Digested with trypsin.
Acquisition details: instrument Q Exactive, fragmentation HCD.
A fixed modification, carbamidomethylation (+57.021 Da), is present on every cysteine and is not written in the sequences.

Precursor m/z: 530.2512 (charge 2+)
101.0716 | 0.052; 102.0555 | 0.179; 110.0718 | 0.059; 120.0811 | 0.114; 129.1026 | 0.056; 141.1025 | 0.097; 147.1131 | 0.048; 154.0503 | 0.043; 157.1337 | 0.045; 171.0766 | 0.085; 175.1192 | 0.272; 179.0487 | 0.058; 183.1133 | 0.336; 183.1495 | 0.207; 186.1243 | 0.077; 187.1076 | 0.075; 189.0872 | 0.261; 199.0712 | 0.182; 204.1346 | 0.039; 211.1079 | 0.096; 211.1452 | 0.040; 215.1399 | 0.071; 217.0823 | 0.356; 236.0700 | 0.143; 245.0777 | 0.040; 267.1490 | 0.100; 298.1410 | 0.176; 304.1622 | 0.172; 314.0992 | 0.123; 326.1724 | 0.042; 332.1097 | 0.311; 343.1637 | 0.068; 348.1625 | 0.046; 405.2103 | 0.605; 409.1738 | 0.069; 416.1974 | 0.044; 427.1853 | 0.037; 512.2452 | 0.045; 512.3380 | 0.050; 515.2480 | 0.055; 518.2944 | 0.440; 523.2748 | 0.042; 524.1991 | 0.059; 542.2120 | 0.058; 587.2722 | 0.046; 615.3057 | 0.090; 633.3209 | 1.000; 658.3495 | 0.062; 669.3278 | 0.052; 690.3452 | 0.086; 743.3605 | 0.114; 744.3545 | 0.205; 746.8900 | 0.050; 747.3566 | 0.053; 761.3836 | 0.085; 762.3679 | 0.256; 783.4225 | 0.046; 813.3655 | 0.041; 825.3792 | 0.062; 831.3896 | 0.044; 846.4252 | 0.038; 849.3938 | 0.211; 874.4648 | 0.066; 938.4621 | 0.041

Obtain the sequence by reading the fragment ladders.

The precursor sits at m/z 530.2512 with charge 2+, so the neutral mass is 1058.488 Da.

y ions: C-terminus first, starting mass water plus a proton (19.018):
y1 175.1192: +156.1014 = R
y2 304.1622: +129.0430 = E
y3 405.2103: +101.0481 = T
y4 518.2944: +113.0841 = L/I
y5 633.3209: +115.0265 = D
y6 762.3679: +129.0470 = E
y7 849.3938: +87.0259 = S
MH+ - last y ion: 210.10 = an unresolved gap

b ladder, read from the N-terminal end, beginning with a proton (1.007):
b? 211.1079: +210.1006 = an unresolved gap
b? 298.1410: +87.0331 = S
b? 427.1853: +129.0443 = E
b? 542.2120: +115.0267 = D

Combined: (210.1006 Da)SEDLTER. These steps give only the mass of each gap. Each L may be isoleucine.

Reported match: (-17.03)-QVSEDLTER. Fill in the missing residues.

210.1006: (-17.03)-QV, 210.100 by calculation
Its calculated mass is 1058.488 Da, and the precursor gives 1058.488.

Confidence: secure
Fragment ions: 175.1192: y1+, 304.1622: y2+, 405.2103: y3+, 518.2944: y4+, 633.3209: y5+, 762.3679: y6+, 849.3938: y7+, 211.1079: b2+, 298.1410: b3+, 427.1853: b4+, 542.2120: b5+, 615.3057: y5-H2O+, 744.3545: y6-H2O+, 831.3896: y7-H2O+, 416.1974: y7-H2O++, 409.1738: b4-H2O+, 524.1991: b5-H2O+, 183.1133: a2+, 187.1076: internal VS, 189.0872: internal SE-CO, 199.0712: internal SE-H2O, 215.1399: internal LT, 217.0823: internal SE, 245.0777: internal ED, 314.0992: internal SED-H2O, 332.1097: internal SED, 101.0716: imm Q, 102.0555: imm E